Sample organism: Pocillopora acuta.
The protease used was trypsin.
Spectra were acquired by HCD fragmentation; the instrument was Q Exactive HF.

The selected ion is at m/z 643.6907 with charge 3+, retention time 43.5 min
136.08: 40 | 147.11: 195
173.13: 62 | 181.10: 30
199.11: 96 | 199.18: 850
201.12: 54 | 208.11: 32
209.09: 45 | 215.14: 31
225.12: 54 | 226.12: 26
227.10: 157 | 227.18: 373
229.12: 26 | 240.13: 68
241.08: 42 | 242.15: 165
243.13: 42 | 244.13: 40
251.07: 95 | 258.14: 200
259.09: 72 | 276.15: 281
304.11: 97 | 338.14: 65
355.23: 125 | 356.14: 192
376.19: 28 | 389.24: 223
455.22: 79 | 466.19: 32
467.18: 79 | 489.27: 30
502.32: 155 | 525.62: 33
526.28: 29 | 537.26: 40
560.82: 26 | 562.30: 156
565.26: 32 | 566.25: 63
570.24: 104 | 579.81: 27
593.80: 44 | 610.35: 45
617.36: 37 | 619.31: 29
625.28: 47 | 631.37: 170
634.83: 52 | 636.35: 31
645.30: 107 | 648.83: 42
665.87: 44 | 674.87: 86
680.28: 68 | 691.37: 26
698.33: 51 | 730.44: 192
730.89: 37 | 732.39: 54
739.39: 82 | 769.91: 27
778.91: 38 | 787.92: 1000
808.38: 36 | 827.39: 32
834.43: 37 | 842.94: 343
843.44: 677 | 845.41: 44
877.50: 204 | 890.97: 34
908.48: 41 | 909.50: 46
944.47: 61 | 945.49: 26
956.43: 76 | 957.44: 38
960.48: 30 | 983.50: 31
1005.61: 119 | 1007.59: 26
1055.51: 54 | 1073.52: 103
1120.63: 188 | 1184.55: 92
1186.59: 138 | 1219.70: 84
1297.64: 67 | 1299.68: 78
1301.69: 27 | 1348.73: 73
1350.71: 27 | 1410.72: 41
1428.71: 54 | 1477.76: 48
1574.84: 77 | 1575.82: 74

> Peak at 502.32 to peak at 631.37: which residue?
A gap of 129.05 fits glutamate (E), residue mass 129.04.

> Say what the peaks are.
| m/z | ion |
|---|---|
| 147.11 | y1 |
| 276.15 | y2 |
| 389.24 | y3 |
| 502.32 | y4 |
| 631.37 | y5 |
| 730.44 | y6 |
| 877.50 | y7 |
| 1005.61 | y8 |
| 1120.63 | y9 |
| 560.82 | y9^2 |
| 1219.70 | y10 |
| 610.35 | y10^2 |
| 1348.73 | y11 |
| 674.87 | y11^2 |
| 1477.76 | y12 |
| 739.39 | y12^2 |
| 1574.84 | y13 |
| 787.92 | y13^2 |
| 525.62 | y13^3 |
| 227.18 | b2 |
| 355.23 | b3 |
| 258.14 | y2-H2O |
| 665.87 | y11-H2O^2 |
| 778.91 | y13-H2O^2 |
| 842.94 | y14-H2O^2 |
| 843.44 | y14-NH3^2 |
| 1410.72 | b12-NH3 |
| 199.18 | a2 |
| 199.11 | internal PE-CO |
| 201.12 | internal EV-CO |
| 209.09 | internal PE-H2O |
| 215.14 | internal EI-CO |
| 225.12 | internal EI-H2O |
| 226.12 | internal QP |
| 227.10 | internal PE |
| 229.12 | internal EV |
| 241.08 | internal EE-H2O |
| 242.15 | internal LQ |
| 243.13 | internal EI |
| 244.13 | internal DK |
| 259.09 | internal EE |
| 338.14 | internal PEE-H2O |
| 356.14 | internal PEE |
| 376.19 | internal FVE |
| 455.22 | internal PEEV |
| 489.27 | internal FVEI |
| 570.24 | internal PEEVD |
| 698.33 | internal PEEVDK |

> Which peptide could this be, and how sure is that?
ILQPEEVDKFVEIIEK
Certainty: 99%